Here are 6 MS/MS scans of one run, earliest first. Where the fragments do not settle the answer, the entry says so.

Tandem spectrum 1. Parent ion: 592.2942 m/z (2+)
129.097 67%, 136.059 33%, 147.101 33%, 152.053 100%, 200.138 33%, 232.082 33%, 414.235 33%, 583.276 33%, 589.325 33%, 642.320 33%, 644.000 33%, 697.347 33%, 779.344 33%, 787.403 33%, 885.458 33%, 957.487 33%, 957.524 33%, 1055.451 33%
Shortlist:
- KAVDT(+79.97)AELEK	0.85
Matched intensity: 33%
Backbone bonds with an ion: 4 of 9
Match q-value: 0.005
Protein match: Uncharacterized protein (CHLRE_12g507150v5, A0A2K3D2W6)
Residues: 39-48
Neutral mass: 1182.574 Da
Stretches of unproven order: V3-D4, A6-K10
Assignments: b_2 at 200.138, b_4 at 414.235, precursor-H2O++ at 583.276, y_5 at 589.325, b_7-H3PO4 at 697.347, y_9-H3PO4 at 957.487, y_9 at 1055.451

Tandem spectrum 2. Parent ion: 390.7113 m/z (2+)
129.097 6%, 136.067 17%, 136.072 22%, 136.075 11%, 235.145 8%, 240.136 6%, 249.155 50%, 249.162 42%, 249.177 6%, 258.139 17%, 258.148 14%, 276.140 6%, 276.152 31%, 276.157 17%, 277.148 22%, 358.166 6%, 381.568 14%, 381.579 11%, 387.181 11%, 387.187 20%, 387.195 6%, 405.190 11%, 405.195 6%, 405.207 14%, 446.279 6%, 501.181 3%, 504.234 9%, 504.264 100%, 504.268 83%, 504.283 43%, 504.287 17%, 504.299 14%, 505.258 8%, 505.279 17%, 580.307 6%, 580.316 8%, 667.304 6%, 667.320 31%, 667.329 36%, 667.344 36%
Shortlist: unidentified
Neutral mass: 779.408 Da

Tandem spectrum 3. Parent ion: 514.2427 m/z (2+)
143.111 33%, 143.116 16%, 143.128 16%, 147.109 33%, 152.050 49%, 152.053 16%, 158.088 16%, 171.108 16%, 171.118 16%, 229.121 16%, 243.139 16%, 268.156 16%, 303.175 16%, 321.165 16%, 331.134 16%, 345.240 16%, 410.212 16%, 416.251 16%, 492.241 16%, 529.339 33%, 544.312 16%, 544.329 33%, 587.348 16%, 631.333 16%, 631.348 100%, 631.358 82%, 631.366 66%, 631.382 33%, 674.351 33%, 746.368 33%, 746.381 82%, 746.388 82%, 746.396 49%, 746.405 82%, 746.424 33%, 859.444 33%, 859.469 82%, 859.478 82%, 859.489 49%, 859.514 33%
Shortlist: none found
Neutral mass: 1026.471 Da

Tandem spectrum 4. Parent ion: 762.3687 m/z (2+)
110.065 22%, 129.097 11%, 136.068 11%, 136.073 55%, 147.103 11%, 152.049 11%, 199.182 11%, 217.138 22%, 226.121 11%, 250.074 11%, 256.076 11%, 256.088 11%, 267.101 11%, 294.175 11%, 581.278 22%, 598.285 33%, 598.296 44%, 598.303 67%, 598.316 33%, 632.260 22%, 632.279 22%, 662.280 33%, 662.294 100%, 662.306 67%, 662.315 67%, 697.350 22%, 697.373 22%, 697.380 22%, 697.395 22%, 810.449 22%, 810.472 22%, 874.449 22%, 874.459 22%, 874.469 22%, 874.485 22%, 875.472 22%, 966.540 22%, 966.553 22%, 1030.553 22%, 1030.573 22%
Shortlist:
- ESGGYGVIVPQM(+15.99)RD	0.45
Neutral mass: 1522.723 Da
Assignments: Y immonium at 136.073, b_3-H2O at 256.088, y_5-CH4SO at 598.296, b_7-H2O at 632.260, y_5 at 662.294, y_7-CH4SO at 810.449, y_7 at 874.449, y_9-CH4SO at 966.540, y_9 at 1030.553

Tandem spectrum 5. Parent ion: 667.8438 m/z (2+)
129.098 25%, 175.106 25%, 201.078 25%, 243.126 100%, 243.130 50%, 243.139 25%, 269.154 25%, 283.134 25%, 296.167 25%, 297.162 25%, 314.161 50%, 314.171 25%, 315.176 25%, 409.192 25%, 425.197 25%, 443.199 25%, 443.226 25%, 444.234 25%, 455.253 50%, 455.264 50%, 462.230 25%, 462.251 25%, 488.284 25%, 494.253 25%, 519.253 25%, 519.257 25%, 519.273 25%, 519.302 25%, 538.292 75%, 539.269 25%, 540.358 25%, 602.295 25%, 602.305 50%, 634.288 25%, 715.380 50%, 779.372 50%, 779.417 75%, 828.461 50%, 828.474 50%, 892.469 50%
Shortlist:
- EALELLM(+15.99)GPM(+15.99)AK	0.80
Neutral mass: 1333.673 Da
Assignments: b_3 at 314.171, b_4-H2O at 425.197, y_4 at 462.230, y_5 at 519.257, b_5-H2O at 538.292, y_6-CH4SO at 602.295, y_7-CH4SO at 715.380, y_7 at 779.372, y_8-CH4SO at 828.461, y_8 at 892.469

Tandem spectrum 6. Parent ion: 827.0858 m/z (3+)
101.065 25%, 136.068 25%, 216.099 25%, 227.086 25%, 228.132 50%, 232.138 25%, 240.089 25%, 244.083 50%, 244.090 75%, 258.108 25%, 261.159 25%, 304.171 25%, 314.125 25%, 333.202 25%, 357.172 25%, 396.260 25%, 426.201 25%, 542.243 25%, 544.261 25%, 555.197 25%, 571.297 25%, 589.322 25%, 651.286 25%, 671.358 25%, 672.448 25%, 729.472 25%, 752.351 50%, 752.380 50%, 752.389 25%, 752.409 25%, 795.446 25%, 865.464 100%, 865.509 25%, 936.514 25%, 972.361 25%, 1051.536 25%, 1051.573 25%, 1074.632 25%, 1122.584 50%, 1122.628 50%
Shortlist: no confident match
Neutral mass: 2478.236 Da

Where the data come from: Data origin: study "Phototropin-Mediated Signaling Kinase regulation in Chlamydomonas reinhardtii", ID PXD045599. This sample is of Chlamydomonas reinhardtii origin. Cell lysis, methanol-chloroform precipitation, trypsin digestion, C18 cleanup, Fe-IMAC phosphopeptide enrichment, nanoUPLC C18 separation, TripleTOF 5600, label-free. enzyme=trypsin. The mass spectrometer was TripleTOF 5600.